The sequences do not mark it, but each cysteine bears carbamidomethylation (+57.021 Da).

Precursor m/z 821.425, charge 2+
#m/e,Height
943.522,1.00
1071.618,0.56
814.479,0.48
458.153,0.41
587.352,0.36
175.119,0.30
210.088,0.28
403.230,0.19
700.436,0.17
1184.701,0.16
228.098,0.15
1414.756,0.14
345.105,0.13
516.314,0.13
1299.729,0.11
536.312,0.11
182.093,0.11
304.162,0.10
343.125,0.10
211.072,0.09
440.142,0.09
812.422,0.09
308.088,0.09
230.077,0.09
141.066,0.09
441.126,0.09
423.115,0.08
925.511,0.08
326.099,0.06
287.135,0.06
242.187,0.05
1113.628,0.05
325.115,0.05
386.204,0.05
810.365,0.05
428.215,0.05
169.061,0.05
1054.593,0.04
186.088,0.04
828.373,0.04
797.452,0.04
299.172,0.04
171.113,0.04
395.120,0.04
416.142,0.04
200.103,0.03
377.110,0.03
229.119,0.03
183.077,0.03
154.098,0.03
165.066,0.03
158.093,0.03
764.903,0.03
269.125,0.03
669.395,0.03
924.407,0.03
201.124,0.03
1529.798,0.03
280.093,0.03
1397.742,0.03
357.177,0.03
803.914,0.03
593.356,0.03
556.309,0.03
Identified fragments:
158.093	y1-NH3
175.119	y1
200.103	a2
201.124	internal DL-CO
210.088	b2-H2O
211.072	b2-NH3
228.098	b2
229.119	internal DL
230.077	internal ND
242.187	internal LK
287.135	y2-NH3
299.172	internal NIA
304.162	y2
325.115	b3-H2O
326.099	b3-NH3
343.125	b3
345.105	internal NDD
357.177	internal ENI
386.204	y3-NH3
403.230	y3
428.215	internal ENIA
440.142	b4-H2O
441.126	b4-NH3
458.153	b4
516.314	y4
536.312	y9++
587.352	y5
700.436	y6
764.903	y13++
797.452	y7-NH3
810.365	b7-H2O
812.422	precursor-H2O++
814.479	y7
828.373	b7
924.407	b8-H2O
925.511	y8-H2O
943.522	y8
1054.593	y9-NH3
1071.618	y9
1184.701	y10
1299.729	y11
1414.756	y12
Ranking:
1. (ac)-ANDDLKENIAIVER: 99%
Mods: acetylation on the N-terminus
Elemental formula: C69H116N20O26
Theoretical neutral mass: 1640.8370 Da
Explained intensity: 86%
Bond coverage: 13 of 13
Measured neutral mass: 1640.835 Da

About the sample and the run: Species: Homo sapiens. Proteolysis was carried out with trypsin. Precursors were fragmented using HCD.